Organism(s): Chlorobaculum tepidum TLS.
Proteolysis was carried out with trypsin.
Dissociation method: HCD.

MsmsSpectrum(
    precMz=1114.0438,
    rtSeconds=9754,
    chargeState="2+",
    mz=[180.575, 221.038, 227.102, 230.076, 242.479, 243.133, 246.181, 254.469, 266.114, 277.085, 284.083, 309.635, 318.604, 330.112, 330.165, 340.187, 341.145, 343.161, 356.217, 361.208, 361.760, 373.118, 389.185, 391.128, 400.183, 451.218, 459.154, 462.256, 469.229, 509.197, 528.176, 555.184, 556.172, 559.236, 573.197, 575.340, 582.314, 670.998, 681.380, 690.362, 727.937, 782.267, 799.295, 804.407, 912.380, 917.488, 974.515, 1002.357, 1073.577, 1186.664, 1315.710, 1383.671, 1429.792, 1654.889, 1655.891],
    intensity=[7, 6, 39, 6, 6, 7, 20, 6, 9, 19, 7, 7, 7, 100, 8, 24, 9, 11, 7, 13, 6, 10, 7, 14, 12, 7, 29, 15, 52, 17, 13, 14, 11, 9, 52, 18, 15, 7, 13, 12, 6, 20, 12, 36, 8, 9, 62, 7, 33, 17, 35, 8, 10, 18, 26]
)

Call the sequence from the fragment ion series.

The neutral mass of the precursor (m/z 1114.0438, 2+) is 2226.073 Da.

y series (read from the C-terminus; start 19.018, water plus a proton):
y2 246.181: +227.163 = a gap that may be K + V (this step gives no order)
y3 361.208: +115.027 = D
y4 462.256: +101.048 = T
y5 575.340: +113.084 = L/I
y6 690.362: +115.022 = D
y7 804.407: +114.045 = N
y8 917.488: +113.081 = L/I
y9 974.515: +57.027 = G
y10 1073.577: +99.062 = V
y11 1186.664: +113.087 = L/I
y12 1315.710: +129.046 = E
y ion 1654.889: +339.179 = a gap, left open
Subtracting the last y ion from MH+: 572.19 = a gap, left open

b ladder from the N-terminus, baseline proton = 1.007:
b ion 330.112: +329.105 = a gap, left open
b ion 459.154: +129.042 = E
b ion 573.197: +114.043 = N
b ion 799.295: +226.098 = a gap that may be E + P (this step gives no order)
b ion 912.380: +113.085 = L/I

What the steps support is (329.105 Da)EN(226.098 Da)LELVGLNDLTD(227.163 Da); they leave the rest open. Mass does not tell L from I, so L stands for either.

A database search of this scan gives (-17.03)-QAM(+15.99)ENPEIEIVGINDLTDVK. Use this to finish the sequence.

329.105: (-17.03)-QAM(+15.99), 329.105 by calculation
226.098: PE, 226.095 by calculation
227.163: VK, 227.163 by calculation
The peptide's calculated mass is 2226.073 Da.

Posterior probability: 0.99
Identified fragments:
* 227.102 = int(PE)
* 230.076 = int(ND)
* 243.133 = int(EI)
* 246.181 = y2
* 266.114 = b3-CH4SO
* 277.085 = int(M(+15.99)E)
* 330.112 = b3
* 330.165 = int(DLT)
* 340.187 = int(PEI)
* 341.145 = int(ENP)
* 343.161 = int(IND)
* 356.217 = int(IEI)
* 361.208 = y3
* 373.118 = int(M(+15.99)EN-H2O)
* 391.128 = int(M(+15.99)EN)
* 400.183 = int(GIND)
* 459.154 = b4
* 462.256 = y4
* 469.229 = int(PEIE)
* 509.197 = b5-CH4SO
* 555.184 = b5-H2O
* 556.172 = b5-NH3
* 573.197 = b5
* 575.340 = y5
* 582.314 = int(PEIEI)
* 681.380 = int(PEIEIV)
* 690.362 = y6
* 782.267 = b7-NH3
* 799.295 = b7
* 804.407 = y7
* 912.380 = b8
* 917.488 = y8
* 974.515 = y9
* 1073.577 = y10
* 1186.664 = y11
* 1315.710 = y12
* 1654.889 = y15
* 1655.891 = y15 iso1